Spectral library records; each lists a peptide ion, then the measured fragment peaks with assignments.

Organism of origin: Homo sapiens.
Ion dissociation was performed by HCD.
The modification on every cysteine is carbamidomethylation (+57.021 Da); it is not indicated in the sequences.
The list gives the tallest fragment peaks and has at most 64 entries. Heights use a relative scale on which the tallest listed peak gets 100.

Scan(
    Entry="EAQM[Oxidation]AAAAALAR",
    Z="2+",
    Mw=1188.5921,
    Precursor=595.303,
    productMz=[101.072,102.056,110.072,115.087,120.081,129.066,129.103,130.087,136.076,147.113,155.082,157.098,167.056,167.082,173.092,175.120,183.077,185.093,195.077,200.103,201.088,207.114,212.103,215.140,219.113,221.804,221.817,239.095,246.157,270.182,285.010,287.008,299.062,311.135,329.146,330.112,355.070,357.069,359.240,369.224,373.083,395.190,399.238,401.150,420.997,430.275,454.260,458.171,459.257,486.260,501.316,529.208,551.291,551.800,554.303,563.305,572.353,578.258,613.329,643.390,714.427,797.464,861.463,877.481],
    rel_int=[44,8,29,8,22,20,50,16,40,30,20,9,7,17,16,44,10,17,15,22,7,22,6,7,8,10,46,20,15,15,15,9,24,59,9,18,38,57,15,9,6,6,7,9,7,29,7,40,18,42,43,18,19,6,19,9,86,63,6,100,95,46,39,7],
    ann=["immonium Q","a1","","","","","","","","","","","","","a2","y1","b2-H2O","","","internal AQ","b2","","","","","","","","y2","","","","","b3-H2O","b3","","","","y3","","","","","","","y4","","b4-H2O","","","y5","b5-H2O","","","","prec-CH4SO++","y6","","","y7","y8","y9-CH4SO","y9",""]
)
Assignment confidence: 0.99

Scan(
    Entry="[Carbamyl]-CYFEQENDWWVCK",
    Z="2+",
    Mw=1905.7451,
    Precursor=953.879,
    productMz=[120.081,129.103,130.087,133.043,136.076,147.113,159.023,159.092,175.119,176.049,204.044,207.077,258.109,260.108,276.098,277.118,278.155,283.144,289.134,290.118,296.106,302.115,307.144,311.140,322.087,324.101,336.120,350.082,367.107,382.162,391.240,400.171,405.178,406.212,416.158,440.183,469.158,470.153,471.172,488.197,514.174,533.253,535.243,542.193,545.203,563.235,568.245,592.291,598.213,643.223,656.236,739.277,763.296,778.370,1007.452,1064.454,1136.490,1169.660,1177.558,1247.535,1264.565,1358.571,1393.610,1540.688],
    rel_int=[12,10,9,33,55,21,9,18,6,37,100,5,13,8,35,13,9,15,11,6,19,6,92,6,12,15,6,5,64,22,7,13,6,41,12,12,7,5,9,6,13,7,7,7,9,13,6,44,8,7,7,6,5,16,9,5,9,6,6,9,7,7,8,8],
    ann=["immonium F","y1-H2O","y1-NH3","immonium C(cam)","immonium Y","y1","","immonium W","","a1","b1","","internal EQ","internal VC","","internal FE","","internal YF-CO","y2-H2O","y2-NH3","","internal DW","y2","internal YF","","","","","b2","","","","internal FEQ","y3","internal NDW","internal YFE","","","","internal DWW","b3","","","","internal ENDW","","internal YFEQ","y4","","b4","","","","y5","y7","","y8","","","","","","",""]
)
Assignment confidence: 0.99

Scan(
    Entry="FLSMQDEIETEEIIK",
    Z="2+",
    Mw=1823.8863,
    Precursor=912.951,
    productMz=[120.081,129.102,130.087,143.081,147.113,157.098,175.119,191.085,201.124,215.140,219.080,231.098,233.165,243.134,244.093,245.078,259.093,260.106,260.197,261.160,288.204,330.181,342.130,347.138,348.191,358.162,360.141,372.177,373.136,373.281,375.135,455.213,462.166,471.175,473.223,489.182,494.285,502.323,573.201,573.327,584.261,591.209,598.242,602.267,631.365,657.363,664.838,687.372,699.285,732.413,843.456,846.345,861.456,974.408,974.538,975.558,1103.579,1104.601,1218.611,1329.644,1330.667,1346.671,1477.739,1564.739],
    rel_int=[46,10,8,21,26,7,6,23,8,6,17,7,100,12,16,6,7,12,24,69,6,39,6,10,49,8,20,8,15,15,8,9,10,7,16,17,6,27,6,8,8,12,7,19,15,6,6,6,9,25,7,7,33,6,22,7,15,8,35,16,8,10,8,16],
    ann=["immonium F","y1-H2O","y1-NH3","","y1","","","internal SM-CO","internal LS","internal EI-CO","internal SM","internal ET","a2","internal EI","internal QD","internal DE","internal EE","internal MQ","y2","b2","","b3-H2O","internal ETE-H2O","internal SMQ","b3","internal DEI","internal ETE","internal EIE","internal QDE","y3","internal MQD","","internal SMQD","","internal EIET","internal ETEE","","y4","","","","","","","y5","","y11-H2O++","","","y6","","","y7","","y8","","y9","","y10","y11-NH3","","y11","","y13"]
)
Assignment confidence: 0.99

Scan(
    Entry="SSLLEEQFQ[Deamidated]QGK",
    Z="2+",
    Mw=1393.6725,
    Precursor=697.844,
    productMz=[120.081,127.087,129.066,129.102,130.086,136.076,147.077,147.113,169.134,173.129,175.071,175.119,186.124,197.129,199.180,201.123,204.134,215.139,227.175,240.098,241.082,242.150,243.134,258.108,259.092,270.145,277.118,288.155,314.182,315.166,326.171,332.193,369.140,372.177,373.244,387.147,387.170,401.239,405.176,425.241,426.198,443.224,461.235,516.209,534.219,562.298,608.304,663.263,675.405,675.903,682.392,688.393,718.352,719.336,736.362,847.395,865.405,976.434,977.419,986.531,989.542,994.447,1107.531,1220.624],
    rel_int=[8,6,6,19,5,6,9,10,8,8,14,11,5,6,18,7,26,12,10,8,7,6,20,9,5,100,11,37,14,24,6,28,16,8,5,6,8,6,12,5,7,15,27,12,7,23,37,5,6,7,5,5,6,14,18,10,37,12,6,7,8,57,41,5],
    ann=["immonium F","","","y1-H2O","y1-NH3","","a2","y1","","internal SL-CO","b2","","y2-H2O","","internal LL-CO","internal SL","y2","internal LE-CO","internal LL","internal EQ-H2O","internal EE-H2O","","internal LE","internal EQ","internal EE","b3-H2O","internal FQ[Deamidated]","b3","y3-H2O","y3-NH3","","y3","","internal LEE","a4","","","b4","internal EQF","","","y4-H2O","y4","","internal EEQF","","y5","","","","","","","y6-NH3","y6","y7-H2O","y7","y8-H2O","y8-NH3","","","y8","y9","y10"]
)
Assignment confidence: 0.99

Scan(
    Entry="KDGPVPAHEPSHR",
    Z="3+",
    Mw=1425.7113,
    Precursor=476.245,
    productMz=[127.087,129.102,155.082,158.092,169.098,169.134,173.129,175.119,197.129,206.430,221.085,225.044,226.119,226.155,227.104,239.114,246.170,249.099,252.098,257.125,267.109,270.109,284.126,295.104,301.153,306.157,341.183,366.142,381.687,387.718,399.211,401.716,412.219,435.198,465.731,478.254,479.238,496.263,558.301,592.306,625.305,634.226,637.371,647.352,649.815,665.362,680.596,703.342,752.399,762.364,833.406,892.567,913.444,930.455,1028.789,1029.536,1055.729,1094.735,1099.625,1121.338,1207.803,1211.276,1312.800,1330.893],
    rel_int=[5,32,8,5,5,11,19,30,5,3,3,3,6,4,5,4,3,4,8,4,6,11,4,3,5,6,8,7,18,7,6,8,10,10,32,5,7,100,3,5,23,3,9,4,3,22,3,3,8,15,12,3,5,41,3,3,3,3,3,3,4,3,3,3],
    ann=["internal GP-CO","","internal GP","y1-NH3","internal PA","internal PV-CO","","y1","internal PV","","","","b2-H2O","","b2-NH3","internal HE-CO","","internal HE-H2O","","","internal HE","internal DGP","b3-NH3","","b3","internal PAH","","","y6++","","y3","b8++","","internal PAHE","y8++","y4-H2O","y4-NH3","y4","","y11++","y5","","a7","b7-H2O","y12++","b7","","","","y6","y7","","b9-H2O","y8","","y9","","","","","","","",""]
)
Assignment confidence: 0.99